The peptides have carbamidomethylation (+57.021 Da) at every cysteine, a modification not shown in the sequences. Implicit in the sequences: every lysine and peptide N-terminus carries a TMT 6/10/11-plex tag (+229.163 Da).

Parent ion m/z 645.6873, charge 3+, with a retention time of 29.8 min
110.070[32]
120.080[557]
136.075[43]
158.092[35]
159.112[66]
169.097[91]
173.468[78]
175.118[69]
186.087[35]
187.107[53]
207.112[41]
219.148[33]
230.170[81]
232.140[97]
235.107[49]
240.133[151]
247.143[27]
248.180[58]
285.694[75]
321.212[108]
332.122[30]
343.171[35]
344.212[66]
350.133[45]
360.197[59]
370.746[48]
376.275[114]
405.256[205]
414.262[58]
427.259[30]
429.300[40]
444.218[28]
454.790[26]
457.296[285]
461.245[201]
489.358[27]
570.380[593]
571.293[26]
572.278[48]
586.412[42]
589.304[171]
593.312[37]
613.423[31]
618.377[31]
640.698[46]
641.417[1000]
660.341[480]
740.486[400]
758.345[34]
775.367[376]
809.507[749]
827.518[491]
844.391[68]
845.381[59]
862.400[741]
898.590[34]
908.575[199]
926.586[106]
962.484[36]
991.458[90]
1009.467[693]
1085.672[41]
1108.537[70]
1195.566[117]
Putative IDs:
  NLLAVSVFSDAQTQGR (secure)
Theoretical neutral mass: 1934.0424 Da
Precursor mass error: -1.2 ppm
Cleavages seen: 15 of 15
Species: Chaetomium thermophilum
Measured neutral mass: 1934.040 Da
Fragment ions:
110.070[32] (?)
120.080[557] (immonium F)
136.075[43] (?)
158.092[35] (y1-NH3)
159.112[66] (int VS-CO)
169.097[91] (int VS-H2O)
173.468[78] (?)
175.118[69] (y1)
186.087[35] (int QG)
187.107[53] (int VS)
207.112[41] (int FS-CO)
219.148[33] (int VF-CO)
230.170[81] (cleaved tag)
232.140[97] (y2)
235.107[49] (int FS)
240.133[151] (?)
247.143[27] (int VF)
248.180[58] (?)
285.694[75] (?)
321.212[108] (?)
332.122[30] (int FSD-H2O)
343.171[35] (y3-NH3)
344.212[66] (b1)
350.133[45] (int FSD)
360.197[59] (y3)
370.746[48] (?)
376.275[114] (?)
405.256[205] (?)
414.262[58] (?)
427.259[30] (?)
429.300[40] (a2)
444.218[28] (y4-NH3)
454.790[26] (?)
457.296[285] (b2)
461.245[201] (y4)
489.358[27] (?)
570.380[593] (b3)
571.293[26] (y5-H2O)
572.278[48] (y5-NH3)
586.412[42] (?)
589.304[171] (y5)
593.312[37] (?)
613.423[31] (a4)
618.377[31] (?)
640.698[46] (?)
641.417[1000] (b4)
660.341[480] (y6)
740.486[400] (b5)
758.345[34] (y7-NH3)
775.367[376] (y7)
809.507[749] (b6-H2O)
827.518[491] (b6)
844.391[68] (y8-H2O)
845.381[59] (?)
862.400[741] (y8)
898.590[34] (a7)
908.575[199] (b7-H2O)
926.586[106] (b7)
962.484[36] (?)
991.458[90] (y9-H2O)
1009.467[693] (y9)
1085.672[41] (?)
1108.537[70] (y10)
1195.566[117] (y11)

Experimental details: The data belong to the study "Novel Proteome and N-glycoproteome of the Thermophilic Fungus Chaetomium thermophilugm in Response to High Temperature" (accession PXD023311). The sample derives from Thermochaetoides thermophila. The digesting enzyme was trypsin. How were the spectra acquired? On Q Exactive Plus, using HCD.